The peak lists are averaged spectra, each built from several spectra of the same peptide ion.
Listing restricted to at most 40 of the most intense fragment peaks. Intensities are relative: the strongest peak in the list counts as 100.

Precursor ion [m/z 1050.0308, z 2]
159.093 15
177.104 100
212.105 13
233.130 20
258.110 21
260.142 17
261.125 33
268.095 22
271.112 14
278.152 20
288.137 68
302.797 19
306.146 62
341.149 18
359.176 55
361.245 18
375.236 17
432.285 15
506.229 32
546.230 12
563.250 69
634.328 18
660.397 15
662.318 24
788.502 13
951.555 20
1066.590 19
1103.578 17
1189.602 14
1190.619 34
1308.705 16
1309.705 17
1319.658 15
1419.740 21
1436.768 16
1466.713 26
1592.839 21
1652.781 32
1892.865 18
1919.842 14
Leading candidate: (cm)-FTAEGVQEIDYKDIATLK
Reliability: 99%
Runners-up: none in contention
Theoretical neutral mass: 2098.0470 Da; Taxon: Escherichia coli; Order not fixed by the main ion series: F1-E4, G5-V6, E8-I9, D13-I14, T16-K18
Ion assignments: 361.245 = y3+, 432.285 = y4+, 546.230 = b5-H2O+, 660.397 = y6+, 788.502 = y7+, 951.555 = y8+, 1066.590 = y9+, 1308.705 = y11+, 1309.705 = y11+ iso1, 1419.740 = y12-NH3+, 1436.768 = y12+, 1592.839 = y14+

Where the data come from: The biological material was derived from Escherichia coli. Precursor fragmentation: HCD.